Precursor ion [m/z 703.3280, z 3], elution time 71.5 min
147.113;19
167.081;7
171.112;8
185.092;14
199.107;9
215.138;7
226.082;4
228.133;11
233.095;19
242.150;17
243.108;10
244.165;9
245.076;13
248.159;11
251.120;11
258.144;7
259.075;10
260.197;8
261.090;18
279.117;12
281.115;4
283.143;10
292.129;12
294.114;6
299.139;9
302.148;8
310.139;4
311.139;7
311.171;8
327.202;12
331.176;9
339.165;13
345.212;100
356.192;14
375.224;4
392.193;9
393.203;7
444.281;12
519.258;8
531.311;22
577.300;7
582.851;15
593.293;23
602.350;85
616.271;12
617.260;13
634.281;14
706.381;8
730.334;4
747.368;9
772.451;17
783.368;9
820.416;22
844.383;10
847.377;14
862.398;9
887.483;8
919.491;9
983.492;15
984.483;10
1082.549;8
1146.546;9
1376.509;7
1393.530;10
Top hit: QNLYDLDEDDDGIASVPTK
Estimated probability: 0.99
Mods: none | Formula: C89H138N22O37 | Theoretical neutral mass: 2106.9593 Da | From protein: Polymerase delta-interacting protein 3 (POLDIP3, Q9BY77) | Position in protein: 179-197 | Measured neutral mass: 2106.962 Da
What each peak is: 147.113 is y1; 171.112 is int. GI; 199.107 is int. PT; 226.082 is b2-17; 228.133 is int. NL; 242.150 is int. GIA; 243.108 is b2; 245.076 is int. DE; 248.159 is y2; 258.144 is int. ASV; 327.202 is y3-18; 339.165 is b3-17; 345.212 is y3; 356.192 is b3; 444.281 is y4; 519.258 is b4; 531.311 is y5; 602.350 is y6; 616.271 is b5-18; 617.260 is b5-17; 634.281 is b5; 730.334 is b6-17; 747.368 is b6; 772.451 is y8; 844.383 is b7-18; 862.398 is b7; 887.483 is y9; 1376.509 is b12-17; 1393.530 is b12

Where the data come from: The sample analysed here came from Homo sapiens. Sample conditions: method: label-free. Digestion: trypsin. Dissociation method: HCD.